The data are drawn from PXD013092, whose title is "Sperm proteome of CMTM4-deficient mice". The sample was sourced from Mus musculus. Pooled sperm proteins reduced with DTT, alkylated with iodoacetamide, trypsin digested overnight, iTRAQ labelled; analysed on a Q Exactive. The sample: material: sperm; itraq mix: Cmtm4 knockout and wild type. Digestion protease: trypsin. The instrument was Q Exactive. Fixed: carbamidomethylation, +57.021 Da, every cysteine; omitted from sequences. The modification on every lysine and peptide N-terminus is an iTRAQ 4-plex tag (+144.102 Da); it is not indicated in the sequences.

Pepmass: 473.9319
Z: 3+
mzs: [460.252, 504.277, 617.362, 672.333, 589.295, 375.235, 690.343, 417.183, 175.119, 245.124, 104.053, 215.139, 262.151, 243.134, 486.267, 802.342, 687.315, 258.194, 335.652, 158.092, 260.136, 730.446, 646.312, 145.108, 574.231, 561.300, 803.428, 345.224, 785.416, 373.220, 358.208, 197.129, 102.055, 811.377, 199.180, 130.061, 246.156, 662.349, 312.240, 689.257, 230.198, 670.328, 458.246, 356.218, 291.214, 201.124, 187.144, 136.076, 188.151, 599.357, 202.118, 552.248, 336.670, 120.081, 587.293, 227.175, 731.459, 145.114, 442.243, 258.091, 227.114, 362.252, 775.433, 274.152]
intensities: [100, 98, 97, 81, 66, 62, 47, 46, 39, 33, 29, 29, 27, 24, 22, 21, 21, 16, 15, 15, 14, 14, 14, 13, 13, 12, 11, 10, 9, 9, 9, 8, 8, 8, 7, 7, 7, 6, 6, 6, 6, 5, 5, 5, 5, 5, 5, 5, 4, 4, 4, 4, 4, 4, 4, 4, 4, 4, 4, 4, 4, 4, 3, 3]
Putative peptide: LSDETLLEISR (prob. 99%)
Modifications: only the fixed ones
Chemical formula: C58[13C]3H106N15[15N]O22
Matched intensity: 76%
Protein match: Hexokinase-2 (Hk2, O08528)
Position in protein: 31-41
Organism: Mus musculus
Stretches of unproven order: none
Matched peaks:
102.055: immonium E
145.108: cleaved tag
158.092: y1-NH3
175.119: y1
187.144: internal TL-CO
197.129: internal TL-H2O
199.180: internal LL-CO
201.124: internal IS
215.139: internal TL
227.175: internal LL
230.198: a1
243.134: internal LE
245.124: y2-NH3
258.194: b1
262.151: y2
345.224: b2
356.218: internal LLE
358.208: y3-NH3
375.235: y3
442.243: b3-H2O
460.252: b3
486.267: y4-H2O
504.277: y4
561.300: a4
589.295: b4
599.357: y5-H2O
617.362: y5
662.349: a5
672.333: b5-H2O
690.343: b5
730.446: y6
775.433: a6
785.416: b6-H2O
803.428: b6